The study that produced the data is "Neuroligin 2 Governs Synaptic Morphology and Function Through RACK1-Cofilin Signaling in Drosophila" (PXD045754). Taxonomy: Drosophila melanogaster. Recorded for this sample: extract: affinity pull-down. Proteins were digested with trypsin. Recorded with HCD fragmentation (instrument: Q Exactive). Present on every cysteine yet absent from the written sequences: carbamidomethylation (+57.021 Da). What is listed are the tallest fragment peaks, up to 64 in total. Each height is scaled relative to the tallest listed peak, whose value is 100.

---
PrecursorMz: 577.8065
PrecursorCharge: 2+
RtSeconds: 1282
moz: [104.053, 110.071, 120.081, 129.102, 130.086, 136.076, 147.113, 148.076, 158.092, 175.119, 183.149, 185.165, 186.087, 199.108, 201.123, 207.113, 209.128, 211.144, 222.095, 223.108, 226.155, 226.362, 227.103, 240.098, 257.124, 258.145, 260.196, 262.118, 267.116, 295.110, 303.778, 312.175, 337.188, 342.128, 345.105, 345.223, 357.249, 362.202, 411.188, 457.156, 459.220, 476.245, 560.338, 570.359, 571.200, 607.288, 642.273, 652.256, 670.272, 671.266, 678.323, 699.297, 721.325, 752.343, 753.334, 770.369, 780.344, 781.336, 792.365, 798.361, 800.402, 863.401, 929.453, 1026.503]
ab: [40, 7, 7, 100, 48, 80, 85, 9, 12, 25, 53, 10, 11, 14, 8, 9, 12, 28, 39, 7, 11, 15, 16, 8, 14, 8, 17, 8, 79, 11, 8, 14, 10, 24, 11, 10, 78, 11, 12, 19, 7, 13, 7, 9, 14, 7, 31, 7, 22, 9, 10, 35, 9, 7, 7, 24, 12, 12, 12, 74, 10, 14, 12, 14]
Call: KPEDDGGVPIK
Conf.: very high, 99%
Calculated mass: 1153.5979 Da
Mass error: +0.5 ppm
Intensity explained: 48%
Annotation: 129.102 [y1-H2O], 130.086 [y1-NH3], 147.113 [y1], 209.128 [b2-NH3], 226.155 [b2], 260.196 [y2], 337.188 [b3-H2O], 342.128 [internal PED], 345.105 [internal DDGG], 357.249 [y3], 457.156 [internal PEDD], 570.359 [y6], 571.200 [internal PEDDGG], 642.273 [b6], 699.297 [b7], 770.369 [a8], 780.344 [b8-H2O], 781.336 [b8-NH3], 798.361 [b8], 929.453 [y9], 1026.503 [y10]